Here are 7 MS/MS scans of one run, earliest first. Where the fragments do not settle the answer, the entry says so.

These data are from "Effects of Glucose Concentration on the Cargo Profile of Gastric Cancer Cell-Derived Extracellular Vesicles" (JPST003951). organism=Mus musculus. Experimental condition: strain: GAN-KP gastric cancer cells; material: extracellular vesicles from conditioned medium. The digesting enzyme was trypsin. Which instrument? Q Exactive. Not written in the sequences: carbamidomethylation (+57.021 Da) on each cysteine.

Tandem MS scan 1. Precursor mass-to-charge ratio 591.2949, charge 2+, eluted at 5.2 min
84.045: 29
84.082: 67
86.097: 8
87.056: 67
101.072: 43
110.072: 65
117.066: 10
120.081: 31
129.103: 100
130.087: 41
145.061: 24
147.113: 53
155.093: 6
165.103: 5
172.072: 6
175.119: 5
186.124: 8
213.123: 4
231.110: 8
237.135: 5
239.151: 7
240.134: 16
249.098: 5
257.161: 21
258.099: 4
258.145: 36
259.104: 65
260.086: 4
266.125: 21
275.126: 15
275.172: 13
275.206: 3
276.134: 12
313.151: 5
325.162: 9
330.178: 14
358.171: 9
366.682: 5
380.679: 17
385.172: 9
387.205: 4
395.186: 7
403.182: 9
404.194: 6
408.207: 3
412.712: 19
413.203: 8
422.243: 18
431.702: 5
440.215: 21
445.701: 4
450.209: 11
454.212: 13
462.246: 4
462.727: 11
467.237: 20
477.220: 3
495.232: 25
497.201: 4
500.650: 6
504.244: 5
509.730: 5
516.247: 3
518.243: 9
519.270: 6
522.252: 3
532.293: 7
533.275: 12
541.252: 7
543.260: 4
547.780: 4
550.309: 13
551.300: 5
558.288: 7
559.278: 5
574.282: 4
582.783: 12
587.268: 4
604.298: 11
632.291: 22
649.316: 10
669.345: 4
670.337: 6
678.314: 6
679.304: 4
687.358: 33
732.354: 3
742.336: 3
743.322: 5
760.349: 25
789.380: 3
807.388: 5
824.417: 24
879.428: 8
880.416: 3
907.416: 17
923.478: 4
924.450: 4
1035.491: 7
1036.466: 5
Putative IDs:
#1 KEASGGETFQK - 90%
Modifications: none
Elemental formula: C50H80N14O19
Theoretical neutral mass: 1180.5724 Da
Precursor mass error: +2.4 ppm
Cleavages seen: 4 of 10
Protein match: Tetratricopeptide repeat protein 23-like (Ttc23l, A6H6E9)
Organism: Mus musculus
Precursor neutral mass: 1180.575 Da
Marked peaks: 147.113 y1; 275.172 y2; 422.243 y3; 924.450 y9; 462.727 y9++; 258.145 b2; 760.349 b8; 380.679 b8++; 907.416 b9; 454.212 b9++; 518.243 b10++; 129.103 y1-H2O; 130.087 y1-NH3; 257.161 y2-H2O; 1036.466 y10-NH3; 240.134 b2-H2O; 742.336 b8-H2O; 743.322 b8-NH3; 445.701 b9-NH3++; 509.730 b10-NH3++; 732.354 a8; 879.428 a9; 582.783 p-NH3++; 84.045 immonium E-H2O; 84.082 immonium K-NH3; 101.072 immonium Q; 120.081 immonium F

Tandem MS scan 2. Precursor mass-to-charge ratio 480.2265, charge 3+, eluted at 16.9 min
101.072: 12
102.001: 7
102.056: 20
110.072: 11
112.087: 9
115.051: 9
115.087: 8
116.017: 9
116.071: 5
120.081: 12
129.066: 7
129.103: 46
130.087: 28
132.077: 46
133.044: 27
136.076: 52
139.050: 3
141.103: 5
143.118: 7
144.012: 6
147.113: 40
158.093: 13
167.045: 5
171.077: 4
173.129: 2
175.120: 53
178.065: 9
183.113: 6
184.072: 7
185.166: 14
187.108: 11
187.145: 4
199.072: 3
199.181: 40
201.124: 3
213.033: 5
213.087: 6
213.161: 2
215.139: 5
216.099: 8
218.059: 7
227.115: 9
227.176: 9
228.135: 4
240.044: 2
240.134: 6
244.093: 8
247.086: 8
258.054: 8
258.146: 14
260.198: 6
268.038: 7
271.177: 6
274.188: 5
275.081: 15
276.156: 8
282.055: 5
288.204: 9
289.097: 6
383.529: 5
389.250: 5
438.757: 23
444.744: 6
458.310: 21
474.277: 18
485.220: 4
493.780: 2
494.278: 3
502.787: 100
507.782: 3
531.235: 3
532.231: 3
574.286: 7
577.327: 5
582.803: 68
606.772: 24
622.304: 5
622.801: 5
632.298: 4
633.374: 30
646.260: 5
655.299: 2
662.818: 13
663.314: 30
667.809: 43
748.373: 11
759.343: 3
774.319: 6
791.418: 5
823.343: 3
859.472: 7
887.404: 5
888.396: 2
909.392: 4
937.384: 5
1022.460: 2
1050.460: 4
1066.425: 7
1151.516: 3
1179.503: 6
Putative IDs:
#1 NCCGASRPFTLR - 99%
Modifications: only the fixed ones
Elemental formula: C58H95N21O18S2
Theoretical neutral mass: 1437.6605 Da
Precursor mass error: -2.0 ppm
Cleavages seen: 9 of 11
Protein match: Phospholipid scramblase 1 (Plscr1, Q9JJ00)
Organism: Mus musculus
Precursor neutral mass: 1437.658 Da
Marked peaks: 175.120 y1; 288.204 y2; 389.250 y3; 633.374 y5; 438.757 y7++; 474.277 y8++; 502.787 y9++; 582.803 y10++; 662.818 y11++; 275.081 b2; 158.093 y1-NH3; 271.177 y2-NH3; 493.780 y9-H2O++; 494.278 y9-NH3++; 574.286 y10-NH3++; 258.054 b2-NH3; 247.086 a2; 216.099 internal GAS; 289.097 internal CGA; 112.087 immonium R-NH3; 120.081 immonium F; 133.044 immonium C(cam)

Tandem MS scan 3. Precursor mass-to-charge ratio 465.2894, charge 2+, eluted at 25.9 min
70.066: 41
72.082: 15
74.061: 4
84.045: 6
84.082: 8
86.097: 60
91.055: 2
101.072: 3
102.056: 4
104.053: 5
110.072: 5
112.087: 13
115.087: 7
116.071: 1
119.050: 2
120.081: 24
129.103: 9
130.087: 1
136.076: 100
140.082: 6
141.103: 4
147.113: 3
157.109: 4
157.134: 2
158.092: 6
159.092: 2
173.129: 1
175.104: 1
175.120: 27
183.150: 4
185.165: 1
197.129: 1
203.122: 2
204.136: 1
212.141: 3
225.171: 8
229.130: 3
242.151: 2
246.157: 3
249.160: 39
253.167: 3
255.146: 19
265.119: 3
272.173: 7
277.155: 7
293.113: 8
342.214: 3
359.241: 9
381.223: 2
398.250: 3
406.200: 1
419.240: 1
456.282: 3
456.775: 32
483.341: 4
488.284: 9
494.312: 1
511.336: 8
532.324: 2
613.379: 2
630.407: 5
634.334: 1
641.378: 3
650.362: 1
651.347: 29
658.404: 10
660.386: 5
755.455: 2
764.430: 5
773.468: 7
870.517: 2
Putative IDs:
#1 QLRLFPR - 40%
#2 QLLRFPR - 35%
Precursor neutral mass: 928.564 Da
Marked peaks for the first candidate: 175.120 y1; 272.173 y2; 419.240 y3; 532.324 y4; 242.151 b2; 398.250 b3; 511.336 b4; 658.404 b5; 755.455 b6; 157.109 y1-H2O; 158.092 y1-NH3; 255.146 y2-NH3; 381.223 b3-NH3; 494.312 b4-NH3; 641.378 b5-NH3; 101.072 a1; 483.341 a4; 630.407 a5; 456.282 p-H2O++; 456.775 p-NH3++; 70.066 immonium P; 84.045 immonium Q-NH3; 86.097 immonium L/I; 112.087 immonium R-NH3; 120.081 immonium F

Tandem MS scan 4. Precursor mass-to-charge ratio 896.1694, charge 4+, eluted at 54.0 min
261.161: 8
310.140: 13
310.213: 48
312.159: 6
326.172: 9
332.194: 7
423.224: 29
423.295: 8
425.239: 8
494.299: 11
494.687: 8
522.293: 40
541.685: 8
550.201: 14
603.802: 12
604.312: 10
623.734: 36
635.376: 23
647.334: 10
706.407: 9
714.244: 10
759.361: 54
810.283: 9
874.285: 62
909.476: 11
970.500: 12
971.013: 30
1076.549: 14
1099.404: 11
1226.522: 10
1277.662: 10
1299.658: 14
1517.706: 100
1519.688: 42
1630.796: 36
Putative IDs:
#1 AHM[Oxidation]EDNCPQFLAPDPLVIPMNHETEVTFQGK - 90%
Modifications: oxidation on M3
Elemental formula: C156H237N41O50S3
Theoretical neutral mass: 3580.6425 Da
Precursor mass error: +1.7 ppm
Cleavages seen: 10 of 30
Precursor neutral mass: 3580.648 Da
Marked peaks: 332.194 y3; 909.476 y8; 1517.706 y13; 759.361 y13++; 1630.796 y14; 970.500 y17++; 647.334 y17+++; 1076.549 y19++; 714.244 b6; 874.285 b7; 1099.404 b9; 550.201 b9++; 623.734 b10++; 810.283 b7-CH4SO; 541.685 b9-NH3++; 261.161 internal FL; 310.140 internal PDP; 310.213 internal PLV; 326.172 internal DPL; 423.224 internal PDPL; 423.295 internal PLVI; 425.239 internal DPLV; 522.293 internal PDPLV; 635.376 internal PDPLVI

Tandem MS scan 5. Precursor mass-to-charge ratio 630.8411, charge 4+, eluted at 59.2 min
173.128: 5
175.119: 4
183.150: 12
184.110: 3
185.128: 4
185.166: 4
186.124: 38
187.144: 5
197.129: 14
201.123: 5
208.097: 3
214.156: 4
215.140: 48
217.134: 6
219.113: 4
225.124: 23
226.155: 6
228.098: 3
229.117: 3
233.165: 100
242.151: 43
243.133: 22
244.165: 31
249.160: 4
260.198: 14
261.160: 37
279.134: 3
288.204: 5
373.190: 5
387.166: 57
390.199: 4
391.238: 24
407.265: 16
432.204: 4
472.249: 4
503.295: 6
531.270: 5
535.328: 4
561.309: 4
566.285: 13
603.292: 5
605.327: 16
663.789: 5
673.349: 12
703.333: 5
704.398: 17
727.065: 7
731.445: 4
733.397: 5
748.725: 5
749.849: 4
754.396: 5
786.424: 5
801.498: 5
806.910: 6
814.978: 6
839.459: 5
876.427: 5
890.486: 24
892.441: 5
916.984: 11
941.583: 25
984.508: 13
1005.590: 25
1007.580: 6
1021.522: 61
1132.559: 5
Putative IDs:
#1 FLEIGKFDLSNNHPLGM[Oxidation]AIFLK - 90%
Modifications: oxidation on M17
Elemental formula: C118H182N28O31S
Theoretical neutral mass: 2519.3247 Da
Precursor mass error: +4.2 ppm
Cleavages seen: 8 of 21
Protein match: Fatty acid synthase (Fasn, P19096)
Organism: Mus musculus
Precursor neutral mass: 2519.335 Da
Marked peaks: 260.198 y2; 407.265 y3; 1005.590 y9; 916.984 y16++; 673.349 y18+++; 261.160 b2; 390.199 b3; 503.295 b4; 806.910 b14++; 754.396 b20+++; 731.445 y7-CH4SO; 941.583 y9-CH4SO; 233.165 a2

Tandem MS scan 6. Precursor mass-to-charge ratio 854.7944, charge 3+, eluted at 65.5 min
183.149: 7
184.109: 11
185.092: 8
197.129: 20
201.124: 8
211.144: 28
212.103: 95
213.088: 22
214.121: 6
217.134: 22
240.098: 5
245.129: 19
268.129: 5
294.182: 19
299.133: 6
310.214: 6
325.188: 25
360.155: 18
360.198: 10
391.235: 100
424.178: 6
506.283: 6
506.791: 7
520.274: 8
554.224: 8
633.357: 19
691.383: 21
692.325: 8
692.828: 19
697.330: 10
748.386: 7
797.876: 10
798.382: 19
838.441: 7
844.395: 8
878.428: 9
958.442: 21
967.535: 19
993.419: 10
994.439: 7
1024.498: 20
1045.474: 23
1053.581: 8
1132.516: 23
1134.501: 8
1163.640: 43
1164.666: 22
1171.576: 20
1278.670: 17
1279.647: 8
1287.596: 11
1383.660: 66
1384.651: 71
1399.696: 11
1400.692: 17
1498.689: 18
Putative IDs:
#1 ITRPLASANSCLDPVLYFLAGQR - 90%
Modifications: only the fixed ones
Elemental formula: C114H184N32O33S
Theoretical neutral mass: 2561.3424 Da
Precursor mass error: +7.4 ppm
Cleavages seen: 7 of 22
Protein match: P2Y purinoceptor 2 (P2ry2, P35383)
Organism: Mus musculus
Precursor neutral mass: 2561.361 Da
Marked peaks: 360.198 y3; 691.383 y6; 967.535 y8; 1163.640 y10; 1278.670 y11; 506.283 b10++; 1171.576 b11; 1399.696 b13; 197.129 b2-H2O; 1400.692 b13 M+1

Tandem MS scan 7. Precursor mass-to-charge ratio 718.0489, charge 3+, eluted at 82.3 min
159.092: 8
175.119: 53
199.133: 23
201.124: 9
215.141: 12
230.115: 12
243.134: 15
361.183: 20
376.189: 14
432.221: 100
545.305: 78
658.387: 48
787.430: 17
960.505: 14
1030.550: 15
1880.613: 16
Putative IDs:
#1 LDFLETQLYELEILAADR - 90%
Modifications: none
Elemental formula: C98H154N22O32
Theoretical neutral mass: 2151.1100 Da
Precursor mass error: +6.9 ppm
Cleavages seen: 8 of 17
Protein match: FAT atypical cadherin 1 (Fat1, A0A1L1SQU7)
Organism: Mus musculus
Precursor neutral mass: 2151.125 Da
Marked peaks: 175.119 y1; 361.183 y3; 432.221 y4; 545.305 y5; 658.387 y6; 787.430 y7; 376.189 b3; 960.505 b8; 201.124 a2; 215.141 internal LE-CO; 230.115 internal TQ; 243.134 internal LE